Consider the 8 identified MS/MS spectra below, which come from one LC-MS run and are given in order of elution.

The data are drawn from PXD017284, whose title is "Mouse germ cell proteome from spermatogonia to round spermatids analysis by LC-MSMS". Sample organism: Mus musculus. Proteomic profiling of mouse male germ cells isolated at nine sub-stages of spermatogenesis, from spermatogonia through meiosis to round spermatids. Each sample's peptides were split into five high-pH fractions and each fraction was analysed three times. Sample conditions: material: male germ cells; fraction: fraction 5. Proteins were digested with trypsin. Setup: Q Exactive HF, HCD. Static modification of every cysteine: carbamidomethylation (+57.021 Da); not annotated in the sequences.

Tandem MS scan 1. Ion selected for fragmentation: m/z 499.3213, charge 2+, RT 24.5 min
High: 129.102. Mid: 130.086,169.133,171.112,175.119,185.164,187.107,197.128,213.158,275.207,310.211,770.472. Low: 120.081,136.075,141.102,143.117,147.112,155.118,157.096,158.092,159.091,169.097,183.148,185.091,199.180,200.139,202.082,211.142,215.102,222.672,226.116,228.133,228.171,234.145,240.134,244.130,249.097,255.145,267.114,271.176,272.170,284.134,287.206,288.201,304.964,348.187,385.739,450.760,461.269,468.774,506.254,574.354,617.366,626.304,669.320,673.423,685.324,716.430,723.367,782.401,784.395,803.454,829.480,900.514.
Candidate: VKPVLLNSK
Confidence: 99%
Formula: C46H84N12O12 | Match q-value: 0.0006 | Protein: Epidermal growth factor receptor substrate 15 (Eps15, P42567) | Protein's organism: Mus musculus | Residues the ladder does not order: V1-K2
Assigned peaks: y1 at 147.112; y2 at 234.145; y3 at 348.187; y4 at 461.269; y5 at 574.354; y6 at 673.423; y7 at 770.472; y7 2+ at 385.739; b2 at 228.171; y1-H2O at 129.102; y1-NH3 at 130.086; b2-NH3 at 211.142

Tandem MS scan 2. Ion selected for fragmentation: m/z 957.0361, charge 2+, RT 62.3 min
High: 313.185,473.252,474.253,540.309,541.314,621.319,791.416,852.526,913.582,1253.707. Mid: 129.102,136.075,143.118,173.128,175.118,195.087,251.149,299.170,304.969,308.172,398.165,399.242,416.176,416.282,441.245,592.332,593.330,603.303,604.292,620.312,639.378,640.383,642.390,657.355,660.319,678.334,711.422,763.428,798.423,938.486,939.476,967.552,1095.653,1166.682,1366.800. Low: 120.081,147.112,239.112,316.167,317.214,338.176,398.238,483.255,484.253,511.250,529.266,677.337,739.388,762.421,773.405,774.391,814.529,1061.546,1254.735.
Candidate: GTSSTILSAKDPLPVIASR
Confidence: 90%
Formula: C83H145N23O28 | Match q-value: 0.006 | Protein: Large ribosomal subunit protein mL37 (Mrpl37, Q921S7) | Protein's organism: Mus musculus | Residues the ladder does not order: G1-I6, P12-L13, P14-S18
Assigned peaks: y1 at 175.118; y6 at 642.390; y8 at 852.526; y9 at 967.552; y10 at 1095.653; y11 at 1166.682; y12 at 1253.707; y13 at 1366.800; b11 at 1061.546; b5-H2O at 416.176

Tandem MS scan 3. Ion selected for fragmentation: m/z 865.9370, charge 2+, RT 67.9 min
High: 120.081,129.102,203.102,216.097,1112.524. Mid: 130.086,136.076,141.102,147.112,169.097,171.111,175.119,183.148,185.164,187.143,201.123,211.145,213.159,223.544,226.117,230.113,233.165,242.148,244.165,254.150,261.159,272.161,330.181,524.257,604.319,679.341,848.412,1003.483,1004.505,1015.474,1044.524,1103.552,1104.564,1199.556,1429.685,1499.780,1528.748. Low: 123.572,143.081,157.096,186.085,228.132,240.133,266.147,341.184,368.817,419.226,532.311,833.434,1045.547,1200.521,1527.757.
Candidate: LFSALSPPAQDWSSPK
Confidence: 99%
Formula: C80H119N19O24 | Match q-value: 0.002 | Protein: Dynein axonemal assembly factor 9 (Dnaaf9, Q7TT23) | Protein's organism: Mus musculus | Residues the ladder does not order: L1-F2, S3-A4, P8-D11, W12-S14
Assigned peaks: y1 at 147.112; y2 at 244.165; y5 at 604.319; y9 at 1015.474; y10 at 1112.524; y11 at 1199.556; b2 at 261.159; b4 at 419.226; b5 at 532.311; y1-H2O at 129.102; y1-NH3 at 130.086; b3-H2O at 330.181; a2 at 233.165; SAL-H2O internal at 254.150; PPA internal at 266.147; SAL internal at 272.161; immonium F at 120.081

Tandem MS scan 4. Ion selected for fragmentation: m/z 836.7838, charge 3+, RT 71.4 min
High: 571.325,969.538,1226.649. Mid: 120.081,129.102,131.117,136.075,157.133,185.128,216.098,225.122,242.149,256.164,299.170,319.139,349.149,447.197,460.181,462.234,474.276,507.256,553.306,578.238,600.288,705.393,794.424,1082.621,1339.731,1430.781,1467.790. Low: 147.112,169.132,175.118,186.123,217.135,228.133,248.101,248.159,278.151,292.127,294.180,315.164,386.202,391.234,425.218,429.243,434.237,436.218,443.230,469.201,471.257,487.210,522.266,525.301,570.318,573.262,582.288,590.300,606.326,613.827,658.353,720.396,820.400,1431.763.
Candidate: ALATNVLTGEAGALPSTHVVVAGMTK
Confidence: 99%
Formula: C109H186N30O35S | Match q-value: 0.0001 | Protein: BRCA2-interacting transcriptional repressor EMSY (Emsy, Q8BMB0) | Protein's organism: Mus musculus | Residues the ladder does not order: A1-L2, T4-N5, L7-A11, G12-A13, P15-V19, G23-M24
Assigned peaks: y1 at 147.112; y2 at 248.159; y4 at 436.218; y5 at 507.256; y6 at 606.326; y7 at 705.393; y12 at 1226.649; y12 2+ at 613.827; y13 at 1339.731; y15 at 1467.790; b2 at 185.128; b3 at 256.164; b5 at 471.257; b6 at 570.318; y1-H2O at 129.102; a2 at 157.133; VAG internal at 228.133; GAL internal at 242.149; TNV internal at 315.164; ATNV internal at 386.202; PSTHV internal at 522.266

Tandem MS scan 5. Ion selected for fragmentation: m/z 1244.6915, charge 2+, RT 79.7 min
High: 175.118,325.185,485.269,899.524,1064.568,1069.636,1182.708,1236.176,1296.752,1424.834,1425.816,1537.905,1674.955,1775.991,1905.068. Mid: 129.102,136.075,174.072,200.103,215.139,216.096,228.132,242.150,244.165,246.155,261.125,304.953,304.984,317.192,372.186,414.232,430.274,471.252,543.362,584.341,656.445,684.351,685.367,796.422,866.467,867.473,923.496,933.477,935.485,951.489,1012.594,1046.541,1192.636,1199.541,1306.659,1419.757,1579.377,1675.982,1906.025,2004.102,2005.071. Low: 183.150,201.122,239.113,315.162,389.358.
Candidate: LTQAAVETHLQNLGLGGELLLAAR
Confidence: 99%
Formula: C109H186N32O34 | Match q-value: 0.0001 | Protein: Atypical kinase COQ8A, mitochondrial (Coq8a, Q60936) | Protein's organism: Mus musculus | Residues the ladder does not order: L1-T2, Q3-A4, G14-L15, G16-E18
Assigned peaks: y1 at 175.118; y2 at 246.155; y3 at 317.192; y4 at 430.274; y5 at 543.362; y6 at 656.445; y9 at 899.524; y11 at 1069.636; y12 at 1182.708; y13 at 1296.752; y14 at 1424.834; y15 at 1537.905; y16 at 1674.955; y17 at 1775.991; y18 at 1905.068; y19 at 2004.102; b2 at 215.139; b4 at 414.232; b5 at 485.269; b6 at 584.341; b9 at 951.489; b10 at 1064.568; b11 at 1192.636; b12 at 1306.659; b13 at 1419.757; b3-H2O at 325.185; b8-H2O at 796.422; b9-H2O at 933.477; a9 at 923.496; p-NH3 2+ at 1236.176; QA internal at 200.103; NL internal at 228.132; TH internal at 239.113; LQ internal at 242.150; TQAA internal at 372.186

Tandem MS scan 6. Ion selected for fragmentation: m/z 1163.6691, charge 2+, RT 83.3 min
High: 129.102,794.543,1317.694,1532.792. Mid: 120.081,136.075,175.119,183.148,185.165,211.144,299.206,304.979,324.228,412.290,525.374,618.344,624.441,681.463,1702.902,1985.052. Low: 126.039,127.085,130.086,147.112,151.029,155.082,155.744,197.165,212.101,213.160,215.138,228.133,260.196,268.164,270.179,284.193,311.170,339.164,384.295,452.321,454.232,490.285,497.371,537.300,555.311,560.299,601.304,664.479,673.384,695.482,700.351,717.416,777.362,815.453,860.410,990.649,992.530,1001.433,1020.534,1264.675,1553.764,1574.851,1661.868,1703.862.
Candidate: KAVLIVGIPVQYTEAAINDALK
Confidence: 99%
Formula: C107H180N26O31 | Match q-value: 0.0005 | Protein: Paraneoplastic antigen-like protein 5 (Pnma5, Q5DTT8) | Protein's organism: Mus musculus | Residues the ladder does not order: K1-V3, P9-E14, N18-A20
Assigned peaks: y1 at 147.112; y2 at 260.196; y5 at 560.299; y6 at 673.384; y8 at 815.453; y14 at 1532.792; y16 at 1702.902; b3 at 299.206; b4 at 412.290; b5 at 525.374; b6 at 624.441; b7 at 681.463; b8 at 794.543; y1-H2O at 129.102; y1-NH3 at 130.086; a4 at 384.295; GIP internal at 268.164; IVG internal at 270.179; AVL internal at 284.193; immonium Y at 136.075
Probable co-eluting peptide: VLKPLLSGSIPVEQFVQTLEK (2+), giving b2 at 213.160; y4 at 490.285; y5 at 618.344; y8 at 992.530; y11 at 1317.694; y15 at 1661.868

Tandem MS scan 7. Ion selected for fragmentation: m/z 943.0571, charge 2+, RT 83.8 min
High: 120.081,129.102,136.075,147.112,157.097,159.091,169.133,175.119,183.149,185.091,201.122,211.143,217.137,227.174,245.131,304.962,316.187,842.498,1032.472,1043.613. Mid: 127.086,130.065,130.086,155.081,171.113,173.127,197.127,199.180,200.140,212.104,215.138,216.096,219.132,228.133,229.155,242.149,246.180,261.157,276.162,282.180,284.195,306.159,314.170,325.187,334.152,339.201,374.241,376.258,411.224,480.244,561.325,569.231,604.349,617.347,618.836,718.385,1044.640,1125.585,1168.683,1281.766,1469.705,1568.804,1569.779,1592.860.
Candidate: KAFGSILNLVPLAESVVK
Confidence: 90%
Formula: C88H149N21O24 | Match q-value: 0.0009 | Protein: Thymidine kinase, cytosolic (Tk1, P04184) | Protein's organism: Mus musculus | Residues the ladder does not order: K1-A2, F3-I6, N8-V10, P11-A13, E14-V16
Assigned peaks: y1 at 147.112; y2 at 246.180; y5 at 561.325; y8 at 842.498; y11 at 1168.683; y12 at 1281.766; b2 at 200.140; b6 at 604.349; b10 at 1043.613; y1-H2O at 129.102; y1-NH3 at 130.086; y2-NH3 at 229.155; PLA internal at 282.180; LAE internal at 314.170; PLAE internal at 411.224; immonium F at 120.081

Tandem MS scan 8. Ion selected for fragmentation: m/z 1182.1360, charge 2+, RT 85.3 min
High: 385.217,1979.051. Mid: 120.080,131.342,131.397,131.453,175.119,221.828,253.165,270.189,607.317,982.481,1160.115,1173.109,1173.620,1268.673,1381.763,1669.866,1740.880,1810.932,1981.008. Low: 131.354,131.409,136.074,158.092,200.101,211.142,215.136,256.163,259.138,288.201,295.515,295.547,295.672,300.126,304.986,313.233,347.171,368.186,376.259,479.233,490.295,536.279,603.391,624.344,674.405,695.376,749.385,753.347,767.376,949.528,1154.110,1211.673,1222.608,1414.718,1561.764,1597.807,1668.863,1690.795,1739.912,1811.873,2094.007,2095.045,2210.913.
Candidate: LRDPAAAASELGYVFQAITLTR
Confidence: 90%
Formula: C106H171N29O32 | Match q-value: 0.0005 | Protein: Uroporphyrinogen decarboxylase (Urod, P70697) | Protein's organism: Mus musculus | Residues the ladder does not order: L1-R2, P4-A5, A8-E10, Y13-V14, T19-T21
Assigned peaks: y1 at 175.119; y4 at 490.295; y5 at 603.391; y6 at 674.405; y8 at 949.528; y10 at 1211.673; y11 at 1268.673; y12 at 1381.763; y15 at 1668.863; y16 at 1739.912; y17 at 1810.932; y19 at 1979.051; b2 at 270.189; b3 at 385.217; b6 at 624.344; b7 at 695.376; b10 at 982.481; b14 at 1414.718; b15 at 1561.764; y1-NH3 at 158.092; y2-NH3 at 259.138; b2-NH3 at 253.165; b3-NH3 at 368.186; b5-NH3 at 536.279; b6-NH3 at 607.317; b8-NH3 at 749.385; p-H2O 2+ at 1173.109; p-NH3 2+ at 1173.620; QA internal at 200.101; IT internal at 215.136; FQA internal at 347.171; immonium F at 120.080; immonium Y at 136.074; y15 isotope at 1669.866